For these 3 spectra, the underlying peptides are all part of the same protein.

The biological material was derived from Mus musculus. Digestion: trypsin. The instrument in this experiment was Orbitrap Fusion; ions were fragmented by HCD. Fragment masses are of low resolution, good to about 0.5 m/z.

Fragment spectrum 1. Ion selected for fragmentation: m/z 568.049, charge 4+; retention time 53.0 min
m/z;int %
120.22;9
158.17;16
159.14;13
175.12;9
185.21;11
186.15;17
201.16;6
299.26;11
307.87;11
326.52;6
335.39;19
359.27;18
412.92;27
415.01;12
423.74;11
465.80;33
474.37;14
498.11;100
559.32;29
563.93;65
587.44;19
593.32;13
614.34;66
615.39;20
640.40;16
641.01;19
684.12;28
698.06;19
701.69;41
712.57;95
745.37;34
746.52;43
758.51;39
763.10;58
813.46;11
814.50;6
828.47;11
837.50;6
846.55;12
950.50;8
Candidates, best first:
- LRQTDMTGSSQNHLLLDALR [secure, 99%]
Peaks accounted for: 175.12: y(1) | 359.27: y(3) | 474.37: y(4) | 587.44: y(5) | 813.46: y(7) | 950.50: y(8) | 640.40: y(11)++ | 684.12: y(12)++ | 712.57: y(13)++ | 763.10: y(14)++ | 614.34: b(5) | 307.87: b(5)++ | 745.37: b(6) | 846.55: b(7) | 423.74: b(7)++ | 158.17: y(1)-NH3 | 828.47: y(15)++ or b(7)-H2O | 563.93: precursor-H2O++++ | 615.39: b(5) iso1 | 814.50: y(7) iso1

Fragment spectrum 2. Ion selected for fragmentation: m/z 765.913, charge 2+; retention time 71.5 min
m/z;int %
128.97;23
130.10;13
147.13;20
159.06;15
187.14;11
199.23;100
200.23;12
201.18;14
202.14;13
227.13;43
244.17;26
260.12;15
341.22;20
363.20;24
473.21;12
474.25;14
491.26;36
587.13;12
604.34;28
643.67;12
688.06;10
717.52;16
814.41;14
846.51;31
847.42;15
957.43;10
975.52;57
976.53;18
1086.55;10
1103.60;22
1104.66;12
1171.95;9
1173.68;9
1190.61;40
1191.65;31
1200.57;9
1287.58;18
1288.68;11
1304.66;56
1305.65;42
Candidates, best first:
- LINSQEELIQCLK [secure, 99%]
Peaks accounted for: 147.13: y(1) | 260.12: y(2) | 363.20: y(3) | 491.26: y(4) | 604.34: y(5) | 717.52: y(6) | 846.51: y(7) | 975.52: y(8) | 1103.60: y(9) | 1190.61: y(10) | 1304.66: y(11) | 227.13: b(2) | 341.22: b(3) | 814.41: b(7) | 473.21: y(4)-H2O | 474.25: y(4)-NH3 | 957.43: y(8)-H2O | 1086.55: y(9)-NH3 | 1173.68: y(10)-NH3 | 1287.58: y(11)-NH3 | 199.23: a(2) | 847.42: y(7) iso1 | 976.53: y(8) iso1 | 1104.66: y(9) iso1 | 1191.65: y(10) iso1 | 1288.68: y(11)-NH3 iso1 | 1305.65: y(11) iso1

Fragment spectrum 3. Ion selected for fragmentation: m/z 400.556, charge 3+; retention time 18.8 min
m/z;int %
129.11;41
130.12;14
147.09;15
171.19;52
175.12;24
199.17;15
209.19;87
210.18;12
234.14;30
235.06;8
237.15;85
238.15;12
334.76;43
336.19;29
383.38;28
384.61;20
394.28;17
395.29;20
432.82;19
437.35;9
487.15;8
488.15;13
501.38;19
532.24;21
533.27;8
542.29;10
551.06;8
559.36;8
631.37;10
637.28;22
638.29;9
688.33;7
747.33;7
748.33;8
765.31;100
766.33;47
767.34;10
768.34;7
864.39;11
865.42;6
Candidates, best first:
- VVHVPYRDSK [secure, 99%]
Peaks accounted for: 147.09: y(1) | 234.14: y(2) | 175.12: y(3)++ | 334.76: y(5)++ | 765.31: y(6) | 383.38: y(6)++ | 864.39: y(7) | 432.82: y(7)++ | 501.38: y(8)++ | 551.06: y(9)++ | 199.17: b(2) | 336.19: b(3) | 532.24: b(5) | 129.11: y(1)-H2O | 487.15: y(4)-H2O | 488.15: y(4)-NH3 | 747.33: y(6)-H2O | 748.33: y(6)-NH3 | 171.19: a(2) | 533.27: b(5) iso1 | 766.33: y(6) iso1 | 865.42: y(7) iso1

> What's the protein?
Kinesin-like protein KIF21B (Kif21b, Q9QXL1).